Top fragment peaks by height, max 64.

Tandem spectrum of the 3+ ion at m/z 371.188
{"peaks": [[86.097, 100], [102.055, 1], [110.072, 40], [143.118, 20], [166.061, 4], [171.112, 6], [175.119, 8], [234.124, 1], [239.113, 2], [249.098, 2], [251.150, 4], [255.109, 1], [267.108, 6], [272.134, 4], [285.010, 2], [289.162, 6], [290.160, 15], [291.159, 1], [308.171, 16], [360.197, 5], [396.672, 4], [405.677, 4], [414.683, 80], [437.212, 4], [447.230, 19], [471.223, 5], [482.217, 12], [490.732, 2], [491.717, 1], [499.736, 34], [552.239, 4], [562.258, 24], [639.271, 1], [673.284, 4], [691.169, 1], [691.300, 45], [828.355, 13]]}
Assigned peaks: 86.097: immonium L/I | 102.055: immonium E | 110.072: immonium H | 143.118: a(2) | 171.112: b(2) | 175.119: y(1) | 239.113: internal HE-CO | 249.098: internal HE-H2O | 251.150: internal IH | 267.108: internal HE | 272.134: y(2)-NH3 | 289.162: y(2) | 308.171: internal GIH | 360.197: y(3) | 405.677: y(7)-H2O^2+ | 414.683: y(7)^2+ | 437.212: internal GIHE | 447.230: y(4) | 471.223: y(8)^2+ | 490.732: y(9)-H2O^2+ | 499.736: y(9)^2+ | 562.258: y(5) | 673.284: y(6)-H2O | 691.300: y(6) | 828.355: y(7)
ID: LGIHEDSANR
Match probability: 0.99
Runners-up: none close
Elemental formula: C45H74N16O17
Monoisotopic mass: 1110.5418 Da
Matched intensity: 90%
Cleavages seen: 9 of 9
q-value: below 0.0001
Neutral mass: 1110.542 Da
Order taken from the database: none

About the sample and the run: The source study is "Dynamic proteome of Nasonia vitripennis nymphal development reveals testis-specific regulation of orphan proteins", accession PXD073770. The sample comes from Nasonia vitripennis. The sample was digested using trypsin. The measurements were made on Q Exactive HF.